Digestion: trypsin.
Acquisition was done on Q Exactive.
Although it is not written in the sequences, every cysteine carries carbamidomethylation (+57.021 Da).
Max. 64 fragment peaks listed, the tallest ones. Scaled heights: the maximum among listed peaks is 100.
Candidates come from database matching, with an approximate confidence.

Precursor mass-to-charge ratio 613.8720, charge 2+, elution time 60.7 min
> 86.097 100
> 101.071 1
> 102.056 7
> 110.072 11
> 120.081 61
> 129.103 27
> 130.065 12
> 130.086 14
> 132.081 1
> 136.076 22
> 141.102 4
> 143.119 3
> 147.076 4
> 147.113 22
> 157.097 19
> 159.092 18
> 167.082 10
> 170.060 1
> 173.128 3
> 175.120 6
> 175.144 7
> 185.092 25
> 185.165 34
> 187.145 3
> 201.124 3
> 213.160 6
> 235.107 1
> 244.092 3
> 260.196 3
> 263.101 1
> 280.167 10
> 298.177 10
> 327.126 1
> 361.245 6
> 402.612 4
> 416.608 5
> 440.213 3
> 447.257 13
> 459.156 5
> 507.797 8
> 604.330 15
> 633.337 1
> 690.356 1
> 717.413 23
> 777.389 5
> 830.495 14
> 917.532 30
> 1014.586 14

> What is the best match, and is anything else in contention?
VLPSIINETLK (confidence 99%)

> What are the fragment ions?
immonium L/I 86.097
immonium E 102.056
y1-H2O 129.103
y1-NH3 130.086
y1 147.113
internal-PS-CO 157.097
internal-PS-H2O 167.082
internal-SI-CO 173.128
internal-PS 185.092
a2 185.165
internal-SI 201.124
b2 213.160
internal-NE 244.092
y2 260.196
internal-LPS-H2O 280.167
internal-LPS 298.177
y3 361.245
y9(2+) 507.797
y5 604.330
y6 717.413
y7 830.495
y8 917.532
y9 1014.586

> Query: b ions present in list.
b2.

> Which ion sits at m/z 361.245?
The signal at m/z 361.245 is annotated y3: the last 3 residues (TLK), charge 1+.

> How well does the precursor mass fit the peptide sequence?
The deviation from the calculated m/z of 613.8714 is +1.0 ppm.

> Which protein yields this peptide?
Prohibitin-7, mitochondrial (PHB7, Q9FFH5), residues 127 to 137 (shared; other genes: 5).